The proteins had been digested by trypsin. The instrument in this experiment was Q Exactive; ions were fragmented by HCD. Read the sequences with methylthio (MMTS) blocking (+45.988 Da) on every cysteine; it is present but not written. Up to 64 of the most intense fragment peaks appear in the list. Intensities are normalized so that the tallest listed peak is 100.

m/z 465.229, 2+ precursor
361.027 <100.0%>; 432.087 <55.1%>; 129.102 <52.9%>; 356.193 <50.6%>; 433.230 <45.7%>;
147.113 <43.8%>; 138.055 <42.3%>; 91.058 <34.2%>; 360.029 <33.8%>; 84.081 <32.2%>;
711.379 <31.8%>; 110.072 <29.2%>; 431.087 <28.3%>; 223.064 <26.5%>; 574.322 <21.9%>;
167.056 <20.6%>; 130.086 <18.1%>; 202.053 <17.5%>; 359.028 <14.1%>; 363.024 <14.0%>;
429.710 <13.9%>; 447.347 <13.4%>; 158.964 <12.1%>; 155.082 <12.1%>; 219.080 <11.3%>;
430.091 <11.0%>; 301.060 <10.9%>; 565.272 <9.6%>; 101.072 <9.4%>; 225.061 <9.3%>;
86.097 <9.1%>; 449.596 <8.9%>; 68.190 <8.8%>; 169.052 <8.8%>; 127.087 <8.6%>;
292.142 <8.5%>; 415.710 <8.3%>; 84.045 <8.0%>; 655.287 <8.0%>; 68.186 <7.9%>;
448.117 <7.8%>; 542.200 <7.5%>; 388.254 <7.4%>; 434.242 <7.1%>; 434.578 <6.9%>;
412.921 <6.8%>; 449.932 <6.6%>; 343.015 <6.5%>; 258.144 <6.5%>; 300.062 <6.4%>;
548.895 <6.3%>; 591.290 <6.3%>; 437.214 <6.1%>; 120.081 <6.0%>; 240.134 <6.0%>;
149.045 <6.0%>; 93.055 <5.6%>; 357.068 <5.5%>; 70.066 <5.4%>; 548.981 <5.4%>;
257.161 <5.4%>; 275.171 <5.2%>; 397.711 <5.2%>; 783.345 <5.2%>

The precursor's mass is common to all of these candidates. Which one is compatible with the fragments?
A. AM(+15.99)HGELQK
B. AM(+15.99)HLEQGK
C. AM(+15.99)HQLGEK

A: AM(+15.99)HGELQK.

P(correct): 0.99
Fragment ions: y1-H2O at 129.10, y6^2 at 356.19, parent-CH4SO^2 at 433.23, y1 at 147.11, imm(K-NH3) at 84.08, y6 at 711.38, imm(H) at 110.07, y5 at 574.32, y1-NH3 at 130.09, y7^2 at 429.71, b2-CH4SO at 155.08, b2 at 219.08, imm(Q) at 101.07, imm(L/I) at 86.10, b3-CH4SO at 292.14, imm(E-H2O) at 84.05, b6 at 655.29, b5 at 542.20, y3 at 388.25, y2-NH3 at 258.14, b6-CH4SO at 591.29, internal-HGEL at 437.21, y2-H2O at 257.16, y2 at 275.17, y7-CH4SO^2 at 397.71, b7 at 783.35